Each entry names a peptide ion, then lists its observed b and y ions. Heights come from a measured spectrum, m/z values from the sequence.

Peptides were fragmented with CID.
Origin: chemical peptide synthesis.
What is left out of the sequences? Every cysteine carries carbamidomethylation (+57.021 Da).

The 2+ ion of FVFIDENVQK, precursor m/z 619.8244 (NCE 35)
247.144;226 b2,
275.171;33 y2,
366.680;1 y6^2+,
374.240;21 y3,
394.213;188 b3,
423.222;1 y7^2+,
488.283;63 y4,
496.756;302 y8^2+,
507.297;110 b4,
546.290;12 y9^2+,
732.352;450 y6,
751.366;31 b6,
845.436;297 y7,
865.409;16 b7,
964.477;49 b8,
992.505;999 y8,
1091.573;7 y9,
1092.536;93 b9

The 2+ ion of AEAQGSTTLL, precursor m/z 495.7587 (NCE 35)
201.087;98 b2,
245.186;63 y2,
272.124;71 b3,
346.234;109 y3,
400.183;259 b4,
447.281;740 y4,
457.204;52 b5,
534.313;46 y5,
544.236;999 b6,
591.335;331 y6,
645.284;127 b7,
719.393;123 y7,
746.332;99 b8,
790.430;39 y8,
859.416;379 b9,
919.473;1 y9

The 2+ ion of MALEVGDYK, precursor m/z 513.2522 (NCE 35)
147.113;3 y1,
203.085;272 b2,
310.176;254 y2,
316.169;185 b3,
355.671;3 y6^2+,
412.213;158 y7^2+,
425.203;43 y3,
445.212;209 b4,
447.732;11 y8^2+,
482.225;358 y4,
544.280;138 b5,
581.293;431 y5,
601.301;31 b6,
710.336;498 y6,
716.328;219 b7,
823.420;999 y7,
879.392;18 b8,
894.457;294 y8